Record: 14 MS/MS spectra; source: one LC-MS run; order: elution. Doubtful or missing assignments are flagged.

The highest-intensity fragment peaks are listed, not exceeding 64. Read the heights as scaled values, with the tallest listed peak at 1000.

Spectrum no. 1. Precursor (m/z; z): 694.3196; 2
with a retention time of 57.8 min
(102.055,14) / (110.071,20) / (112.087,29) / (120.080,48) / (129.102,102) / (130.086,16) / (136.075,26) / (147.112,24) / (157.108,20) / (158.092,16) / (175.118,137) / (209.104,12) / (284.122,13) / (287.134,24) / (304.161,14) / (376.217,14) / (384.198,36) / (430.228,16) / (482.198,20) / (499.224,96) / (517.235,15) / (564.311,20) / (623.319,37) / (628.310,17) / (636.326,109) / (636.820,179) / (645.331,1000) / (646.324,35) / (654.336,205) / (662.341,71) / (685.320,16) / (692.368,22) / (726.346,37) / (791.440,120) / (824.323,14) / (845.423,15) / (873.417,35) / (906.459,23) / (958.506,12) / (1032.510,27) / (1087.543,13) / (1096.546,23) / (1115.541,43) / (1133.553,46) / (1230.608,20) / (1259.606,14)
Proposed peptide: RTGS(ph)DVQFIER (likely, 75%) or RT(ph)GSDVQFIER (long shot, 20%)
The doubt is over which residue is modified.
Organism: Mytilus edulis
Ions assigned (first sequence):
m/z 645.331: precursor-H3PO4++
m/z 175.118: y1
m/z 791.440: y6
m/z 499.224: b5-H3PO4
m/z 120.080: Imm-F
m/z 1133.553: y10-H3PO4
m/z 1115.541: b10-H3PO4
m/z 726.346: b7-H3PO4
m/z 384.198: b4-H3PO4
m/z 873.417: b8-H3PO4
m/z 112.087: Imm-R-NH3
m/z 1032.510: y9-H3PO4
m/z 287.134: y2-NH3
m/z 906.459: y7
m/z 692.368: y5
m/z 564.311: y4
m/z 157.108: y1-H2O
m/z 158.092: y1-NH3
m/z 685.320: precursor-H2O++
m/z 824.323: b7
m/z 102.055: Imm-E
m/z 304.161: y2

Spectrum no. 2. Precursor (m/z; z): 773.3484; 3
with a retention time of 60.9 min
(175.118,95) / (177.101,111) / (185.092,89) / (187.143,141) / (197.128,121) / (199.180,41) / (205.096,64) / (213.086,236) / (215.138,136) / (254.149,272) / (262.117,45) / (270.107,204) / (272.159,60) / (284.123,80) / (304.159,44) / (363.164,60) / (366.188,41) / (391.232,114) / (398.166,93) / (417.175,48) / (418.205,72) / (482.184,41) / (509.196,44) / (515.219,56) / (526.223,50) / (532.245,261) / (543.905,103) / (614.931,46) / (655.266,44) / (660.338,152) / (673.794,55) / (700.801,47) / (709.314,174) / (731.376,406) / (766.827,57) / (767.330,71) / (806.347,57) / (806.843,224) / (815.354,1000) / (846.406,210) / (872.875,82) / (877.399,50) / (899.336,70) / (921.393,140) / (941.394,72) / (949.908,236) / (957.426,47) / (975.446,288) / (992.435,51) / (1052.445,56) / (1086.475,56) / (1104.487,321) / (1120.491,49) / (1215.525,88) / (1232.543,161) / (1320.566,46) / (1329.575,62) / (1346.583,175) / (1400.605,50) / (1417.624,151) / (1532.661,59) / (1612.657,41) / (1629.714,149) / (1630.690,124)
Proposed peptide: LTGFGPDPDANQEEDAKNNER via the M+1 peak (near certain, 99%)
Modifications: none
Molecular formula: C95H145N29O39
Calculated monoisotopic mass: 2316.0254 Da
Organism: Mytilus edulis
Ions assigned:
m/z 815.354: y14++
m/z 731.376: y6
m/z 1104.487: y9
m/z 975.446: y8
m/z 254.149: b3-H2O
m/z 532.245: y4
m/z 213.086: PD internal
m/z 949.908: y17++
m/z 806.843: y14-NH3++
m/z 846.406: y7
m/z 270.107: GPD internal
m/z 1346.583: y11
m/z 709.314: y12++
m/z 1232.543: y10
m/z 660.338: y5
m/z 1417.624: y12
m/z 1629.714: y14
m/z 187.143: a2
m/z 921.393: y16++
m/z 215.138: b2
m/z 197.128: b2-H2O
m/z 177.101: GF-CO internal
m/z 175.118: y1
m/z 398.166: PDAN internal
m/z 185.092: PD-CO internal
m/z 1215.525: y10-NH3
m/z 872.875: y15++
m/z 284.123: PDA internal
m/z 418.205: y3
m/z 941.394: y17-NH3++
m/z 767.330: precursor-NH3+++
m/z 205.096: GF internal
m/z 1329.575: y11-NH3
m/z 363.164: TGFG internal
m/z 272.159: b3
m/z 1532.661: y13
m/z 766.827: y13++
m/z 806.347: y14-H2O++
m/z 1086.475: y9-H2O
m/z 515.219: y4-NH3
m/z 673.794: y11++
m/z 526.223: PDANQ internal
m/z 1400.605: y12-NH3
m/z 417.175: FGPD internal
m/z 957.426: y8-H2O
m/z 700.801: y12-NH3++
m/z 262.117: GFG internal
m/z 304.159: y2
m/z 655.266: PDANQE internal
m/z 366.188: y6++

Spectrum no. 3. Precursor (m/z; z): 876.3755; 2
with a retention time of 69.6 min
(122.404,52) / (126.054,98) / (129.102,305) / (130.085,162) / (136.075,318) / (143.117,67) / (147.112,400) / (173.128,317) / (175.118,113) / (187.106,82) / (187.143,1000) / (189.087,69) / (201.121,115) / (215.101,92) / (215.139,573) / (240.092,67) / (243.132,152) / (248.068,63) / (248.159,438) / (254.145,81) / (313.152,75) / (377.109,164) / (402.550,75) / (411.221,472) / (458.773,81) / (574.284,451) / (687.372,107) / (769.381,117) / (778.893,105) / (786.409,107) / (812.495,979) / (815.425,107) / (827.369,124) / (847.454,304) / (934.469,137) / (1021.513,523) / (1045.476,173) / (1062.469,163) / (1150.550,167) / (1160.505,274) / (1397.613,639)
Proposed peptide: TINDM(ox)DDDQLYYTK via the M+1 peak (very likely, 90%) or TIN(deam)DM(ox)DDDQLYYTK (long shot, 10%)
Either deamidation, or the instrument picked a heavier isotope.
Modifications: oxidation on M5
Molecular formula: C74H111N17O30S
Calculated monoisotopic mass: 1749.7403 Da
Ions assigned (first sequence):
m/z 187.143: a2
m/z 215.139: b2
m/z 411.221: y3
m/z 574.284: y4
m/z 248.159: y2
m/z 147.112: y1
m/z 136.075: Imm-Y
m/z 129.102: y1-H2O
m/z 1160.505: y9
m/z 1045.476: y8
m/z 377.109: NDM(ox) internal
m/z 130.085: y1-NH3
m/z 815.425: y6
m/z 687.372: y5

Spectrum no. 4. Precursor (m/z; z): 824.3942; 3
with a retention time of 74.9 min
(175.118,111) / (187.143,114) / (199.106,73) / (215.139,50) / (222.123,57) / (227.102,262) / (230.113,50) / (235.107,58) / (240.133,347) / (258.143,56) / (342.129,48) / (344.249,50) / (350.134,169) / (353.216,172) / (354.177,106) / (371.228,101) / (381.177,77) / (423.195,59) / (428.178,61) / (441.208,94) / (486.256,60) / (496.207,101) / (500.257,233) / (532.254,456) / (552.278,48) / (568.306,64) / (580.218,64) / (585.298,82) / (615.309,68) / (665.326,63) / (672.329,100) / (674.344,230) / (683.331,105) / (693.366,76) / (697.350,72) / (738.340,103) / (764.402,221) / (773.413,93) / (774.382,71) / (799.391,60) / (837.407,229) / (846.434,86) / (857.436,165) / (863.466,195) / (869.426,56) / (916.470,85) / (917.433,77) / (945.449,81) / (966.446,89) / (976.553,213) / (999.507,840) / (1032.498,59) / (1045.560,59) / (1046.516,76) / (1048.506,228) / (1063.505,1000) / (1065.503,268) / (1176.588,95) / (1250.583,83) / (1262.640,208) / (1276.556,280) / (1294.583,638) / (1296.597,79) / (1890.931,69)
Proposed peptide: EKIDTQTESFDIPEVNKDSM(ox)K via the M+1 peak (near certain, 99%)
Modifications: oxidation on M20
Molecular formula: C104H168N26O41S
Calculated monoisotopic mass: 2469.1581 Da
Organism: Mytilus edulis
Ions assigned:
m/z 1063.505: y9
m/z 999.507: y9-CH4SO
m/z 1294.583: b11
m/z 532.254: y9++
m/z 240.133: b2-H2O
m/z 1276.556: b11-H2O
m/z 227.102: PE internal
m/z 500.257: y9-CH4SO++
m/z 674.344: y6-CH4SO
m/z 837.407: y7
m/z 353.216: b3-H2O
m/z 350.134: SFD internal
m/z 683.331: PEVNKD internal
m/z 738.340: y6
m/z 496.207: y4
m/z 371.228: b3
m/z 1176.588: y10
m/z 773.413: y7-CH4SO
m/z 966.446: y8
m/z 945.449: b8
m/z 381.177: y3
m/z 199.106: PE-CO internal
m/z 697.350: b6-H2O
m/z 568.306: PEVNK internal
m/z 486.256: b4
m/z 799.391: b7-NH3
m/z 1032.498: b9
m/z 235.107: SF internal
m/z 258.143: b2
m/z 230.113: TQ internal

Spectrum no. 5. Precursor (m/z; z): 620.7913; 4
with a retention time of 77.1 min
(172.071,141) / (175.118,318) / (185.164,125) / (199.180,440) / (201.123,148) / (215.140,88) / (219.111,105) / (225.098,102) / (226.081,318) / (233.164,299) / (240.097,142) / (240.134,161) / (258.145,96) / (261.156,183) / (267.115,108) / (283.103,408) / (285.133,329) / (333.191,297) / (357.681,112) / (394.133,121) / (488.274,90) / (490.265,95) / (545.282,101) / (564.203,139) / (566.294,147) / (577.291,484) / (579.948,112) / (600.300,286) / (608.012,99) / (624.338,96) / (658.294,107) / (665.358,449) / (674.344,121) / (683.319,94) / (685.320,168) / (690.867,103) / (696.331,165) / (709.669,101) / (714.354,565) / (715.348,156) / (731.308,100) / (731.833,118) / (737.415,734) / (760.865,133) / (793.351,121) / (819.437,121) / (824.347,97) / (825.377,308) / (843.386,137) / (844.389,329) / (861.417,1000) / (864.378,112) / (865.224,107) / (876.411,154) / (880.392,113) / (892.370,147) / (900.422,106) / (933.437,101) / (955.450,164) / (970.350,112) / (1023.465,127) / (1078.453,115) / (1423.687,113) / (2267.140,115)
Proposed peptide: GNQQWEFREDNTIFHSNTQK via the M+1 peak (very likely, 90%)
Modifications: none
Molecular formula: C107H155N33O36
Calculated monoisotopic mass: 2478.1312 Da
Organism: Mytilus edulis
Ions assigned:
m/z 861.417: y7
m/z 714.354: y6
m/z 577.291: y5
m/z 283.103: b3-NH3
m/z 844.389: y7-NH3
m/z 696.331: y6-H2O
m/z 172.071: b2
m/z 357.681: y6++
m/z 933.437: y15++
m/z 258.145: y2-NH3
m/z 490.265: y4

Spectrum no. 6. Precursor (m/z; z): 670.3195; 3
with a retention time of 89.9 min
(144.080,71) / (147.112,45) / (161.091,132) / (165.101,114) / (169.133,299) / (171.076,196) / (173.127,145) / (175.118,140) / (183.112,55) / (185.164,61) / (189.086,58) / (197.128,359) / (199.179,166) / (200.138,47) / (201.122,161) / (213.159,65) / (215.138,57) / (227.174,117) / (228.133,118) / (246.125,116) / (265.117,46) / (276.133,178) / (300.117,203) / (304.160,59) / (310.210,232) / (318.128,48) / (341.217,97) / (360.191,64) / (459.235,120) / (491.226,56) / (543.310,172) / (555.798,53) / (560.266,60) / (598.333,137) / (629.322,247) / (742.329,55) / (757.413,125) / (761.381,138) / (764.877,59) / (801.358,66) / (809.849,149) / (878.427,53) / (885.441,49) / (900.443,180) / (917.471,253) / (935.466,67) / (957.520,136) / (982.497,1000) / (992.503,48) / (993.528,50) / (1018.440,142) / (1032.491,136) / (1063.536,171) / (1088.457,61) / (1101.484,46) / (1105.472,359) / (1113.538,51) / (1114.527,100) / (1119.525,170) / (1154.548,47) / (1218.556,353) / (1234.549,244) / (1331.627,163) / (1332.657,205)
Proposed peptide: TSEYPVILSFENHC(cam)SPK via the M+1 peak (near certain, 99%)
Modifications: carbamidomethylation on C14
Molecular formula: C89H134N22O29S
Calculated monoisotopic mass: 2006.9408 Da
Organism: Mytilus edulis
Ions assigned:
m/z 1105.472: y9
m/z 1218.556: y10
m/z 310.210: PVI internal
m/z 300.117: b3-H2O
m/z 171.076: b2-H2O
m/z 1331.627: y11
m/z 1018.440: y8
m/z 161.091: a2
m/z 360.191: YPV internal
m/z 1088.457: y9-NH3
m/z 189.086: b2
m/z 491.226: y4
m/z 742.329: y6
m/z 318.128: b3
m/z 147.112: y1

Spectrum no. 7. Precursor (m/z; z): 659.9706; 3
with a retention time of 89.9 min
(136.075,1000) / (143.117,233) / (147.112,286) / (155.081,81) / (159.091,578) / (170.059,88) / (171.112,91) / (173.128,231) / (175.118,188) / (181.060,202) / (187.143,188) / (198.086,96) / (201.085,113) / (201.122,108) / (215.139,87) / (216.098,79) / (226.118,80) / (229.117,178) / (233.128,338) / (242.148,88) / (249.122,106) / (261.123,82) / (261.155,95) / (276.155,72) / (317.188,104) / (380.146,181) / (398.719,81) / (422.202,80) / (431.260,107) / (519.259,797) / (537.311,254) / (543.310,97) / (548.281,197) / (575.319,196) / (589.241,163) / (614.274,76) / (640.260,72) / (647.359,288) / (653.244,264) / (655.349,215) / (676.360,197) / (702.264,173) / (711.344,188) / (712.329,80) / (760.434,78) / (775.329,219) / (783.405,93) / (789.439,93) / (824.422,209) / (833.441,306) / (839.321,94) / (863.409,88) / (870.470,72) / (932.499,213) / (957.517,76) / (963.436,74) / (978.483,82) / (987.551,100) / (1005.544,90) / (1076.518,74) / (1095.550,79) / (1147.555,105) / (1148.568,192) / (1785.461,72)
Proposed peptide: QDPYTDYYVWKPC(pam)TK (likely, 70%)
Ions assigned:
m/z 136.075: Imm-Y
m/z 519.259: y4
m/z 159.091: Imm-W
m/z 833.441: y6
m/z 647.359: y5
m/z 147.112: y1
m/z 932.499: y7
m/z 548.281: y8++
m/z 380.146: YTD internal
m/z 702.264: b6-H2O
m/z 422.202: y3
m/z 216.098: a2
m/z 1095.550: y8
m/z 640.260: PYTDY internal

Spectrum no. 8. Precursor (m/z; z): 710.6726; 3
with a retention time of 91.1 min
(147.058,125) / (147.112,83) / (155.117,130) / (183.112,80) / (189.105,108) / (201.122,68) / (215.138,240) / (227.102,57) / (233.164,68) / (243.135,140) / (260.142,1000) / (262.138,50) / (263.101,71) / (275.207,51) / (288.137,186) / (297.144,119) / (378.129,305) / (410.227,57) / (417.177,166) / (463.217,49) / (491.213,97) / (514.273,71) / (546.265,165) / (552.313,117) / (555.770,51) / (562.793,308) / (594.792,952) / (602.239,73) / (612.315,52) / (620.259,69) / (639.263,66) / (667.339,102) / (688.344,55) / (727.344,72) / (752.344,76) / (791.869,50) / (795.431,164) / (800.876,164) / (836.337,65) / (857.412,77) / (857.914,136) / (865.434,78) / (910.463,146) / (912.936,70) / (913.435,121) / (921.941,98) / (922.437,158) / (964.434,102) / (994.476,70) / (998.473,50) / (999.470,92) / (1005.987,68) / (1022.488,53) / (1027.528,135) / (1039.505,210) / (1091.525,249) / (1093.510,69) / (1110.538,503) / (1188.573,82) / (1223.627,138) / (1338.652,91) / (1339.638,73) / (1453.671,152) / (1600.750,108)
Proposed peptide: C(pam)IELFDDIAEDKDNYKK (likely, 75%)
Ions assigned:
m/z 260.142: a2
m/z 1110.538: y9
m/z 378.129: FDD internal
m/z 215.138: IE-CO internal
m/z 1039.505: y8
m/z 288.137: b2
m/z 417.177: b3
m/z 800.876: y13++
m/z 795.431: y6
m/z 922.437: y15++ M+1
m/z 1453.671: y12
m/z 910.463: y7
m/z 243.135: IE internal
m/z 1223.627: y10
m/z 857.914: y14++ M+1
m/z 147.058: a1
m/z 913.435: y15-NH3++
m/z 552.313: y4
m/z 1600.750: y13
m/z 667.339: y5
m/z 921.941: y15++
m/z 491.213: LFDD internal
m/z 1338.652: y11
m/z 147.112: y1
m/z 857.412: y14++
m/z 727.344: y12++
m/z 263.101: FD internal
m/z 912.936: y15-H2O++
m/z 1093.510: y9-NH3
m/z 1022.488: y8-NH3
m/z 612.315: y10++
m/z 275.207: y2
m/z 555.770: y9++
m/z 791.869: y13-H2O++

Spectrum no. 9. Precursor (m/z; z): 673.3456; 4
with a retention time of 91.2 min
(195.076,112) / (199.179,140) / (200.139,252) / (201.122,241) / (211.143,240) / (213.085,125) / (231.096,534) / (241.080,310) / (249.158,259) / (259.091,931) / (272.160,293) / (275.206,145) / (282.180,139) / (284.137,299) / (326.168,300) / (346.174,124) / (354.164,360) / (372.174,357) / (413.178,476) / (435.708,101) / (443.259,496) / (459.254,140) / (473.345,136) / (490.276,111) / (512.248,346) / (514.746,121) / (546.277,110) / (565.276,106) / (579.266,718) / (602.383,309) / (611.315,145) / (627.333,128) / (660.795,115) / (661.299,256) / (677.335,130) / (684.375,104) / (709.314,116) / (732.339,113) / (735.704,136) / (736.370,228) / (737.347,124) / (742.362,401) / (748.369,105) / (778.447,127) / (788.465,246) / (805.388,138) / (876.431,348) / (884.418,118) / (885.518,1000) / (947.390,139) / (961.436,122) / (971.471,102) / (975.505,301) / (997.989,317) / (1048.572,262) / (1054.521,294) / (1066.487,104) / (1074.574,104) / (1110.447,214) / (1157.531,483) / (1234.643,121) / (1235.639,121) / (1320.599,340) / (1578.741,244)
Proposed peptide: EEIIPIAAHHDQTGEYPWEVVKK via the M+1 peak (near certain, 99%)
Modifications: none
Molecular formula: C123H185N31O37
Calculated monoisotopic mass: 2688.3548 Da
Organism: Mytilus edulis
Ions assigned:
m/z 885.518: y7
m/z 259.091: b2
m/z 231.096: a2
m/z 443.259: y7++
m/z 413.178: PWE internal
m/z 354.164: b3-H2O
m/z 372.174: b3
m/z 512.248: PWEV internal
m/z 997.989: y17++
m/z 241.080: b2-H2O
m/z 602.383: y5
m/z 1054.521: y18++
m/z 1048.572: y8
m/z 788.465: y6
m/z 1578.741: y13
m/z 611.315: PWEVV internal
m/z 275.206: y2
m/z 282.180: PIA internal
m/z 735.704: y19+++
m/z 473.345: y4
m/z 627.333: PIAAHH internal
m/z 1235.639: y10 M+1
m/z 1234.643: y10
m/z 490.276: PIAAH internal
m/z 748.369: b14-NH3++

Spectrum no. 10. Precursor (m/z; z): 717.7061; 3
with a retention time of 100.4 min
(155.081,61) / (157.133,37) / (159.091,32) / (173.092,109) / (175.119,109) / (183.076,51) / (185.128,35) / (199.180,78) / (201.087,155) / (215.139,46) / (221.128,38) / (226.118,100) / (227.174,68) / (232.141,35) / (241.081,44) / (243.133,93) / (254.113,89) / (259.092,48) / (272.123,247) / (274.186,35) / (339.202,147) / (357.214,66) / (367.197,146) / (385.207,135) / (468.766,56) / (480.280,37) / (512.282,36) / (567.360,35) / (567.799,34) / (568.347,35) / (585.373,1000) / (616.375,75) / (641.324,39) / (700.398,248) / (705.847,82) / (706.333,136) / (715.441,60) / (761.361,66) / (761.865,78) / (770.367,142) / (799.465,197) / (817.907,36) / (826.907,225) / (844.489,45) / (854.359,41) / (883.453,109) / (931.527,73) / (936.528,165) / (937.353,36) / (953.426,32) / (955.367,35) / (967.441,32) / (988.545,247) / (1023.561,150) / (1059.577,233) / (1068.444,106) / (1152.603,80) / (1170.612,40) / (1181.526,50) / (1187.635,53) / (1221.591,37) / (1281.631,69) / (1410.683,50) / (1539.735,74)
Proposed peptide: EAALIIEEEESHVDPTLVR via the M+1 peak (near certain, 99%)
Modifications: none
Molecular formula: C93H152N24O34
Calculated monoisotopic mass: 2149.0903 Da
Organism: Mytilus edulis
Ions assigned:
m/z 585.373: y5
m/z 700.398: y6
m/z 272.123: b3
m/z 826.907: y14++
m/z 799.465: y7
m/z 936.528: y8
m/z 201.087: b2
m/z 1023.561: y9
m/z 367.197: b4-H2O
m/z 770.367: y13++
m/z 385.207: b4
m/z 883.453: y15++
m/z 175.119: y1
m/z 173.092: a2
m/z 243.133: IE internal
m/z 254.113: b3-H2O
m/z 705.847: y12++
m/z 1152.603: y10
m/z 761.865: y13-H2O++ M+1
m/z 199.180: LI-CO internal
m/z 1539.735: y13
m/z 1281.631: y11
m/z 227.174: LI internal
m/z 357.214: a4
m/z 761.361: y13-H2O++
m/z 468.766: y8++
m/z 183.076: b2-H2O
m/z 1410.683: y12
m/z 259.092: EE internal
m/z 215.139: TL internal
m/z 241.081: EE-H2O internal
m/z 641.324: y11++
m/z 480.280: b5-H2O
m/z 157.133: AL-CO internal
m/z 817.907: y14-H2O++
m/z 512.282: y9++
m/z 185.128: AL internal
m/z 274.186: y2
m/z 568.347: y5-NH3
m/z 567.360: y5-H2O
m/z 567.799: y10-H2O++

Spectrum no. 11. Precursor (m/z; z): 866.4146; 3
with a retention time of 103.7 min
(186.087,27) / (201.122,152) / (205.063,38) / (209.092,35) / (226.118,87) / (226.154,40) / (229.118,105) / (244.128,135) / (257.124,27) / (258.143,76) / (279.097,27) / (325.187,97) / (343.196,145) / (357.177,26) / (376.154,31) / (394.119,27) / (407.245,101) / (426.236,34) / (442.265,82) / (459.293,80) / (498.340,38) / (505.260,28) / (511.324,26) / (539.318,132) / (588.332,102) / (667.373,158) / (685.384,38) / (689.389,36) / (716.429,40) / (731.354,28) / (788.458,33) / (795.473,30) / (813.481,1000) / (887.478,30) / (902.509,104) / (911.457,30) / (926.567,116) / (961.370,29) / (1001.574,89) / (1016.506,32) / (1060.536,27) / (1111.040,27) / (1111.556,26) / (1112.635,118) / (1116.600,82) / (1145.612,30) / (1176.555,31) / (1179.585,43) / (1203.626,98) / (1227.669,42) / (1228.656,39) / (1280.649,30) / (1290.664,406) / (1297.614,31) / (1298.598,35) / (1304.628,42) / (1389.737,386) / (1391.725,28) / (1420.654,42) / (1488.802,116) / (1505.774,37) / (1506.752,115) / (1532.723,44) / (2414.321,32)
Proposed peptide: VEM(ox)GTQNSDIDYDWIPKEALQK via the M+1 peak (very likely, 90%)
Modifications: oxidation on M3
Molecular formula: C113H174N28O40S
Calculated monoisotopic mass: 2595.2163 Da
Organism: Mytilus edulis
Ions assigned:
m/z 813.481: y7
m/z 667.373: PKEALQ internal
m/z 201.122: a2
m/z 539.318: PKEAL internal
m/z 1112.635: y9
m/z 926.567: y8
m/z 229.118: b2
m/z 588.332: y5
m/z 407.245: y7++
m/z 442.265: y4-NH3
m/z 459.293: y4
m/z 258.143: y2-NH3
m/z 1227.669: y10
m/z 716.429: y6
m/z 226.154: PK internal
m/z 205.063: M(ox)G internal
m/z 1505.774: y12
m/z 426.236: PKEA internal
m/z 376.154: b3
m/z 795.473: y7-H2O
m/z 279.097: DY internal
m/z 1111.040: y19++

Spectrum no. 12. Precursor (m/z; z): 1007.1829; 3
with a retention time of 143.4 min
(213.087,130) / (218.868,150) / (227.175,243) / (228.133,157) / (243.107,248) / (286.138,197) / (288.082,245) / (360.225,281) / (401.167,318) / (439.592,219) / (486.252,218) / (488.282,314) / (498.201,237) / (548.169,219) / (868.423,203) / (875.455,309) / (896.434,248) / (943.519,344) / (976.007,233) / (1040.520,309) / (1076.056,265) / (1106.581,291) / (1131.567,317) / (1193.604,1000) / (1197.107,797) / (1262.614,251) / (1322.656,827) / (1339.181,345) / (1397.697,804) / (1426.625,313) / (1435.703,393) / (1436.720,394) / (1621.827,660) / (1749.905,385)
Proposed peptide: LLDDGINQAESIEGKLESYDNILQNVK via the M+1 peak (likely, 80%) or LLDDGIN(deam)QAESIEGKLESYDNILQNVK (long shot, 5%)
Either deamidation, or the instrument picked a heavier isotope.
Organism: Mytilus edulis
Ions assigned (first sequence):
m/z 1193.604: y10
m/z 1322.656: y11
m/z 1436.720: b26++
m/z 1749.905: y15
m/z 1339.181: y24++
m/z 943.519: y8
m/z 401.167: LDDG internal
m/z 488.282: y4
m/z 875.455: y15++
m/z 1106.581: y9
m/z 360.225: y3
m/z 288.082: DDG internal
m/z 227.175: b2
m/z 286.138: DGI internal

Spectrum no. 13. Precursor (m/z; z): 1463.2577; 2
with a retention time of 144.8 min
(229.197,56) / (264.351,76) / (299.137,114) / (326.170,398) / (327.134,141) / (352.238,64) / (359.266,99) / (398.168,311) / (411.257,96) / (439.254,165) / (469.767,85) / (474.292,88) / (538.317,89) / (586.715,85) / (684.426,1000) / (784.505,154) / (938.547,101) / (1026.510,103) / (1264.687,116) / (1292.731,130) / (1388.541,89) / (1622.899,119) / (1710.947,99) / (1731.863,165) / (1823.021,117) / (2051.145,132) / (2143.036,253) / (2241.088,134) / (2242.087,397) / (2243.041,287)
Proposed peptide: YYALC(cam)GFGGLLSC(cam)GITHTAVVPLDLVK via the M+1 peak (very likely, 90%)
Modifications: carbamidomethylation on C5 and carbamidomethylation on C13
Molecular formula: C134H210N32O37S2
Calculated monoisotopic mass: 2923.4976 Da
Ions assigned:
m/z 684.426: y6
m/z 326.170: PLD internal
m/z 2242.087: b21 M+1
m/z 398.168: b3
m/z 439.254: PLDL internal
m/z 327.134: b2
m/z 2241.088: b21
m/z 1622.899: y15
m/z 1823.021: y17
m/z 299.137: a2
m/z 359.266: y3
m/z 474.292: y4

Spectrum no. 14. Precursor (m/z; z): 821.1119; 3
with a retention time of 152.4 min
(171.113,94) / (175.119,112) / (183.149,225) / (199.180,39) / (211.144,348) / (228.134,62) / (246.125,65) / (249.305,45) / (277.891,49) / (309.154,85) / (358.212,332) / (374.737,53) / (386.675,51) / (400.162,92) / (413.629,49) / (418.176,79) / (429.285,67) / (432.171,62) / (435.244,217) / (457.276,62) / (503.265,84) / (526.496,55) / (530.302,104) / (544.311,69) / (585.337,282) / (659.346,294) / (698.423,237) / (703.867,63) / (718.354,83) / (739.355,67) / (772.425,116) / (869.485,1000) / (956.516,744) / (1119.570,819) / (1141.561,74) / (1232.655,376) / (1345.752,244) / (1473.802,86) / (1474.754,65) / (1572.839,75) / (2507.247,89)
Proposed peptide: GLSC(cam)IPLFVQLLYSPIENIQR via the M+1 peak (very likely, 95%) or GLSC(cam)IPLFVQ(deam)LLYSPIENIQR (long shot, 5%)
Either deamidation, or the instrument picked a heavier isotope.
Modifications: carbamidomethylation on C4
Molecular formula: C113H182N28O31S
Calculated monoisotopic mass: 2459.3247 Da
Organism: Mytilus edulis
Ions assigned (first sequence):
m/z 869.485: y7
m/z 1119.570: y9
m/z 956.516: y8
m/z 1232.655: y10
m/z 211.144: IP internal
m/z 358.212: PLF internal
m/z 659.346: y5
m/z 585.337: PLFVQ internal
m/z 1345.752: y11
m/z 698.423: PLFVQL internal
m/z 183.149: IP-CO internal
m/z 435.244: y7++
m/z 772.425: y6
m/z 175.119: y1
m/z 530.302: y4
m/z 171.113: b2
m/z 400.162: b4-H2O
m/z 1473.802: y12
m/z 418.176: b4
m/z 228.134: VQ internal
m/z 457.276: PLFV internal

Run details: Source species: Mytilus edulis. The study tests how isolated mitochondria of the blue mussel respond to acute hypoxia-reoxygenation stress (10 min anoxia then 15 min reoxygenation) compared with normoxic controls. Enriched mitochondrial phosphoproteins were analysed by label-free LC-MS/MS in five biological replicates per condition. Recorded for this sample: material: digestive gland mitochondria; extract: phosphoprotein enrichment; treatment: hypoxia-reoxygenation (10 min anoxia, 15 min reoxygenation). Cleaved with trypsin. The experiment used Q Exactive as its mass spectrometer.